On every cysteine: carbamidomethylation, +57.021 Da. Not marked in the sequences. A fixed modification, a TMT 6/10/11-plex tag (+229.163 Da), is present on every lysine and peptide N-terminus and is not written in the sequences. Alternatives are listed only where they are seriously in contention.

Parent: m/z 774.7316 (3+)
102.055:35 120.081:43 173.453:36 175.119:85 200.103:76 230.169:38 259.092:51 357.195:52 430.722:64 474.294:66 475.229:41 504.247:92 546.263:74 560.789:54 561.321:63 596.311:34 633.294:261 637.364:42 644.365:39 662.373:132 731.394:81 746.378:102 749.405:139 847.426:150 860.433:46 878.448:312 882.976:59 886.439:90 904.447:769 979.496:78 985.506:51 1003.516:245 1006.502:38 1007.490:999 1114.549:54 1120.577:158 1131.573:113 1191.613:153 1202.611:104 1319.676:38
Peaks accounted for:
- 102.055: immonium E
- 175.119: y1
- 200.103: AQ internal
- 230.169: intact tag
- 259.092: EE internal
- 474.294: b2
- 475.229: y4
- 546.263: y5
- 561.321: b3
- 633.294: y6
- 644.365: b4-18
- 662.373: b4
- 731.394: b5-18
- 746.378: y7
- 749.405: b5
- 847.426: y8
- 860.433: b6-18
- 878.448: b6
- 886.439: y9-18
- 904.447: y9
- 979.496: a7
- 985.506: y10-18
- 1003.516: y10
- 1007.490: b7
- 1114.549: y11-17
- 1120.577: b8
- 1131.573: y11
- 1191.613: b9
- 1202.611: y12
- 1319.676: b10
ID: MISTSEEIAQVGTISANGER (high, 99%)
PTMs: only the fixed ones
Calculated mass: 2321.1736 Da
Cleavages seen: 16 of 19
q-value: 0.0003
Observed mass: 2321.173 Da

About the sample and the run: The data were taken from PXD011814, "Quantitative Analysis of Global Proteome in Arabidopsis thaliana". Sampled organism(s): Arabidopsis thaliana. The sample: material: seedling. Digestion protease: trypsin. The instrument in this experiment was Q Exactive; ions were fragmented by HCD.